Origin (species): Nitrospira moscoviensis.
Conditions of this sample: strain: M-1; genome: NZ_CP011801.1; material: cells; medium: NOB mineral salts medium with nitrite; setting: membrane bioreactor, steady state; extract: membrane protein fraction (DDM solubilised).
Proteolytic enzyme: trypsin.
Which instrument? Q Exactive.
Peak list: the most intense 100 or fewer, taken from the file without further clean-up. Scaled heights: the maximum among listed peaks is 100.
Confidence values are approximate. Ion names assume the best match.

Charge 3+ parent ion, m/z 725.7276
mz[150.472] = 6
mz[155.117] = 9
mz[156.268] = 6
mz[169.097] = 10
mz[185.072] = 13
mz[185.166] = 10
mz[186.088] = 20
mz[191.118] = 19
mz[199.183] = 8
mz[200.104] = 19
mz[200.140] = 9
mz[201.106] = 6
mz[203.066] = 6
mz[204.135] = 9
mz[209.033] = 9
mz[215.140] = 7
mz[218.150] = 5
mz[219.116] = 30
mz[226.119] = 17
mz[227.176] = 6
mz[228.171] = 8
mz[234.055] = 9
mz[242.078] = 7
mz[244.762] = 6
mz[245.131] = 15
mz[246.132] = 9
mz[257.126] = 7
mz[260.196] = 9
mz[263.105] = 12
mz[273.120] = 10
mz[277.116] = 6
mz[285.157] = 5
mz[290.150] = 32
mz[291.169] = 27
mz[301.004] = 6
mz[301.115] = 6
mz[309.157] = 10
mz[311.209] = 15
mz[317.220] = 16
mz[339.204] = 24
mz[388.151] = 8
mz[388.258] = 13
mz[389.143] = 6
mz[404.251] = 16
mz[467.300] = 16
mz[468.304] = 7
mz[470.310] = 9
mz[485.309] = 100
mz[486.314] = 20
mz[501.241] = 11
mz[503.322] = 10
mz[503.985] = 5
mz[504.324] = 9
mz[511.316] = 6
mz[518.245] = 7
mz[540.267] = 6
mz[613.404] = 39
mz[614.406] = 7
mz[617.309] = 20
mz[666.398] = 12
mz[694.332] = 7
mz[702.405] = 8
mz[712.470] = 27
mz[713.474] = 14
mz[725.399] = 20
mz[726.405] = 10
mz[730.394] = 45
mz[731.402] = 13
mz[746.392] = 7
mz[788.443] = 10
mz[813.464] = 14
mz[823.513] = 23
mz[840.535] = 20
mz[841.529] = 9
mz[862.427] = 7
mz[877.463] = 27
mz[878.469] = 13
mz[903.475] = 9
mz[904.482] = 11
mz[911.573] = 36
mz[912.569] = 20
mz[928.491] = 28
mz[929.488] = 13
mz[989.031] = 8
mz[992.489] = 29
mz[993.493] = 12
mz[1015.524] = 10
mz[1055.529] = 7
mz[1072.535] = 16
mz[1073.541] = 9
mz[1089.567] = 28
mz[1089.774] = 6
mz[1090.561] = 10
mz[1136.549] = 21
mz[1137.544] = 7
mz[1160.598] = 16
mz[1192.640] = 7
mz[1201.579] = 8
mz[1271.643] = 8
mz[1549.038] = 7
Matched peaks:
  260.196 y2
  317.220 y3
  388.258 y4
  485.309 y5
  613.404 y6
  712.470 y7
  840.535 y8
  911.573 y9
  518.245 b4
  617.309 b5
  309.157 b5²⁺
  730.394 b6
  877.463 b7
  992.489 b8
  540.267 b9²⁺
  1136.549 b10
  823.513 y8-NH3
  666.398 b6-CH4SO
  813.464 b7-CH4SO
  928.491 b8-CH4SO
  1015.524 b9-CH4SO
  1271.643 b12-CH4SO
  219.116 a2
  702.405 a6
  169.097 internal PA
  186.088 internal GQ
  200.104 internal QA
  203.066 internal DS
  226.119 internal PAG
  228.171 internal VK
  257.126 internal GQA
  263.105 internal FD
  273.120 internal SGQ
  339.204 internal PAGL
  388.151 internal DSGQ
  201.106 internal QA iso1
  486.314 y5 iso1
  614.406 y6 iso1
  713.474 y7 iso1
  731.402 b6 iso1
  878.469 b7 iso1
  912.569 y9 iso1
  929.488 b8-CH4SO iso1
  993.493 b8 iso1
  1137.544 b10 iso1
What it could be:
1) M[+15.9949]VDRVLFDSGQAQVKPAGLK (0.99)
Theoretical neutral mass: 2174.1518 Da; Share of listed intensity explained: 59%; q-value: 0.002; Organism: Nitrospira moscoviensis; Observed mass: 2174.161 Da; Specificity: one end was not made by the enzyme; Residues the ladder does not order: M1-R4, L19-K20